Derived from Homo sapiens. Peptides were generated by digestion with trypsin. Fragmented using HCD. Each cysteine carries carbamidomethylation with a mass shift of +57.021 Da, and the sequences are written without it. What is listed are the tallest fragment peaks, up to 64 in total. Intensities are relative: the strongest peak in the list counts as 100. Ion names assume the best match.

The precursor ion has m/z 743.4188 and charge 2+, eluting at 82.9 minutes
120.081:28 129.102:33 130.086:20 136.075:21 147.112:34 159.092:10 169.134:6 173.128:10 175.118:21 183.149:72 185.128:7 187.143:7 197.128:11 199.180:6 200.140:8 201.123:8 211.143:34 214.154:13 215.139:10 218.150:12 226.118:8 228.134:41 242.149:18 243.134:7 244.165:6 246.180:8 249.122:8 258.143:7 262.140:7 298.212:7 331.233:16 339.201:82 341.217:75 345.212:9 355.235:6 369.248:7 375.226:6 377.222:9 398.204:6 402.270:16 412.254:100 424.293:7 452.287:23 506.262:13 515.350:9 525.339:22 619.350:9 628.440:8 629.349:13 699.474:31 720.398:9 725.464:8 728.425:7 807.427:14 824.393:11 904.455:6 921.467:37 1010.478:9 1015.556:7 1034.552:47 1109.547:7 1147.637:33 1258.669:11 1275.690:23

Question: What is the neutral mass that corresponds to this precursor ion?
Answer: 1484.823 Da, the result of (m/z minus 1.00728) times 2.

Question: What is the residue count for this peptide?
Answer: Peptide length = 13 residues.

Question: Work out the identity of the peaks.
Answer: 147.112 = y1 +K, 246.180 = y2 +V, 377.222 = y3 +M, 506.262 = y4 +E, 619.350 = y5 +I, 720.398 = y6 +T, 807.427 = y7 +S, 921.467 = y8 +N, 1034.552 = y9 +I, 1147.637 = y10 +I, 1275.690 = y11 +Q, 211.143 = b2 +PI, 339.201 = b3 +Q, 452.287 = b4 +I, 129.102 = y1-H2O, 130.086 = y1-NH3, 1258.669 = y11-NH3, 629.349 = y11-H2O^2+, 183.149 = a2, 424.293 = a4, 187.143 = int(TI-CO), 197.128 = int(TI-H2O), 200.140 = int(IN-CO), 214.154 = int(IQ-CO), 215.139 = int(TI), 228.134 = int(IN), 242.149 = int(IQ), 243.134 = int(IE), 341.217 = int(IIN), 355.235 = int(IQI)

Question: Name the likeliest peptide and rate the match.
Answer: {"PIQIINSTIEMVK": "confident, 99%"}

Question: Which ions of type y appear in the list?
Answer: y1, y2, y3, y4, y5, y6, y7, y8, y9, y10 and y11.

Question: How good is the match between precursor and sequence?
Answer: With a calculated m/z of 743.4209, the error comes to -2.8 ppm.